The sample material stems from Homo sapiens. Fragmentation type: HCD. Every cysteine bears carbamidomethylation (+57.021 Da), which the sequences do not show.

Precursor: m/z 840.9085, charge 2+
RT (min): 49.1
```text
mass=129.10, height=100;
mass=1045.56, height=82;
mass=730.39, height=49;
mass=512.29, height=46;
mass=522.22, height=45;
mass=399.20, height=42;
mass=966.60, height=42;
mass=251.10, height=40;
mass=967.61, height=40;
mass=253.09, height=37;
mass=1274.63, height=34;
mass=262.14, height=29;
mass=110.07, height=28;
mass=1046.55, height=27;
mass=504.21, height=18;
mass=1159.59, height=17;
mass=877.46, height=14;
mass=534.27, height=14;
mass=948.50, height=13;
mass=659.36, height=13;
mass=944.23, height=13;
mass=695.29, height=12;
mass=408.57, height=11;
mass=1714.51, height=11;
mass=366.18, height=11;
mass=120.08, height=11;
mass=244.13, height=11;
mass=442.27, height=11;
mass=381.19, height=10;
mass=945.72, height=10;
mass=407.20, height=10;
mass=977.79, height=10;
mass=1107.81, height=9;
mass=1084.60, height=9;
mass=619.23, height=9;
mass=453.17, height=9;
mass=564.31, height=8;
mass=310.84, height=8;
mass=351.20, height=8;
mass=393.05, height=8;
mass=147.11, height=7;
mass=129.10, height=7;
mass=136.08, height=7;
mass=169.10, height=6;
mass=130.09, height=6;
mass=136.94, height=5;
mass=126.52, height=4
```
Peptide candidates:
* DYKDNPAFAFLHDK (confidence 0.99)
Modified residues: none
Error: +4.8 ppm
Intensity explained: 72%
From protein: SURP and G-patch domain-containing protein 1 (SUGP1, Q8IWZ8)
Taxon: Homo sapiens
Residues whose order the peaks leave open: D1-K3
Assigned peaks:
| m/z | ion |
|---|---|
| 110.07 | immonium H |
| 120.08 | immonium F |
| 129.10 | y1-H2O |
| 130.09 | y1-NH3 |
| 136.08 | immonium Y |
| 147.11 | y1 |
| 169.10 | int. PA |
| 244.13 | y2-H2O |
| 251.10 | a2 |
| 253.09 | int. HD |
| 262.14 | y2 |
| 366.18 | int. LHD |
| 381.19 | y3-H2O |
| 399.20 | y3 |
| 407.20 | b3 |
| 504.21 | b4-H2O |
| 512.29 | y4 |
| 522.22 | b4 |
| 534.27 | int. PAFAF |
| 659.36 | y5 |
| 730.39 | y6 |
| 877.46 | y7 |
| 948.50 | y8 |
| 1045.56 | y9 |
| 1159.59 | y10 |
| 1274.63 | y11 |